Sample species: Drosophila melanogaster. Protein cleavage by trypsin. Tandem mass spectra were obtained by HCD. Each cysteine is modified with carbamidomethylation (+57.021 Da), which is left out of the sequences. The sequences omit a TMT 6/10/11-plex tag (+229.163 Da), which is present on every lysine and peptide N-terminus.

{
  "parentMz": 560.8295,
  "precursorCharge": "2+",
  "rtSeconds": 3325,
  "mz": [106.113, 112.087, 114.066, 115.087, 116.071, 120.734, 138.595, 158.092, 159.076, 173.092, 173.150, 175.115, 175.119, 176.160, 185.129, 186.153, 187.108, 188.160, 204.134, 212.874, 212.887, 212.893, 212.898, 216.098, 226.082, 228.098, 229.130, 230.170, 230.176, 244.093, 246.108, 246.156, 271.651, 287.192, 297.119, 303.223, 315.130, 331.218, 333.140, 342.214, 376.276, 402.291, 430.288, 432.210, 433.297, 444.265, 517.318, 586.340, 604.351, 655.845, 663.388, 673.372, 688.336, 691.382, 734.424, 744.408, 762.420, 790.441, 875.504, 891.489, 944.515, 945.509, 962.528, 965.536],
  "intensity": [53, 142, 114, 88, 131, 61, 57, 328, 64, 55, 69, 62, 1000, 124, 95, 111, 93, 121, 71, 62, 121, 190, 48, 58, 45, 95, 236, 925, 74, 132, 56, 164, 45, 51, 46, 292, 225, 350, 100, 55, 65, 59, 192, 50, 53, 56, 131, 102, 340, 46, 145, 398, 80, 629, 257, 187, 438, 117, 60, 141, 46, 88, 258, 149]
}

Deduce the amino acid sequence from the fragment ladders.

Precursor m/z = 560.8295, charge = 2+, neutral mass = 1119.644 Da.

Start at 19.018 (water plus a proton) and follow the y series from the C-terminus:
y1 175.119: +156.101 = R
y2 246.156: +71.037 = A
y 790.441: +544.285 = an unresolved gap
Mass difference, last y ion to MH+: 330.21 = T with the terminal +229.16

b series, read from the N-terminus, starting from a proton (1.007):
b1 331.218: +330.211 = T with the terminal +229.16
b2 430.288: +99.070 = V
b3 517.318: +87.030 = S
b4 604.351: +87.033 = S
b5 691.382: +87.031 = S
b6 762.420: +71.038 = A
b7 875.504: +113.084 = L/I
What is left from the last b ion to MH+ less water: 227.14 = possibly A + R, or L/I + N, or Q + V (order not shown)

TVSSSAIAR, calculated mass 1119.645 Da, is the peptide that was matched. The steps do not tell L from I, so the letters chosen there are not shown by the ladders.

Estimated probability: 99%
Fragment ions: y1+ at 175.119; cleaved tag at 230.170; b5+ at 691.382; b6+ at 762.420; b5-H2O+ at 673.372; b1+ at 331.218; b4+ at 604.351; y1-NH3+ at 158.092; a1+ at 303.223; a6+ at 734.424; y2-NH3+ at 229.130; b2+ at 430.288; b6-H2O+ at 744.408; y2+ at 246.156; a5+ at 663.388; imm. R-NH3 at 112.087; b3+ at 517.318; y8+ at 790.441; b4-H2O+ at 586.340; int. SSSA at 333.140; int. AI at 185.129; int. SSA-H2O at 228.098; int. VS at 187.108; int. SA at 159.076; b7+ at 875.504; a2+ at 402.291; int. SSA at 246.108; y3-NH3+ at 342.214